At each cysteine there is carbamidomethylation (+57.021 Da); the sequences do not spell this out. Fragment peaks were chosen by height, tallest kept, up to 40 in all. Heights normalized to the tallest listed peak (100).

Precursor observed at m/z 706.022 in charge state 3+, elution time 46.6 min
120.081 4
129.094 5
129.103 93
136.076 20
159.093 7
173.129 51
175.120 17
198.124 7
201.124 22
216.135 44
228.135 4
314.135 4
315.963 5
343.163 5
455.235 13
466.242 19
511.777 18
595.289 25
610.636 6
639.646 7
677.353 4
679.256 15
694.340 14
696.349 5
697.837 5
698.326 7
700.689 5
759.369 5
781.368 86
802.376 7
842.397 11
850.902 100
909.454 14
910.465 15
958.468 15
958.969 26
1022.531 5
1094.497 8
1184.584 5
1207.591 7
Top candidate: SLSKPSEYSDLKWEYQR
Match probability: 99%
PTMs: none | Calculated mass: 2115.0273 Da | Cleavages seen: 10 of 16 | Taxon: Homo sapiens | Neutral mass: 2115.044 Da
Fragment matches: 175.120: y1; 466.242: y3; 595.289: y4; 781.368: y5; 909.454: y6; 455.235: y6++; 511.777: y7++; 694.340: y10++; 802.376: y12++; 850.902: y13++; 958.468: y15++; 201.124: b2; 1094.497: b10; 1207.591: b11; 842.397: y13-NH3++; 173.129: a2; 198.124: SK-H2O internal; 216.135: SK internal; 314.135: PSE internal; 679.256: PSEYSD internal; 136.076: imm. Y; 159.093: imm. W; 910.465: y6 isotope; 958.969: y15++ isotope

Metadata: The sample material stems from Homo sapiens. Precursor fragmentation: HCD.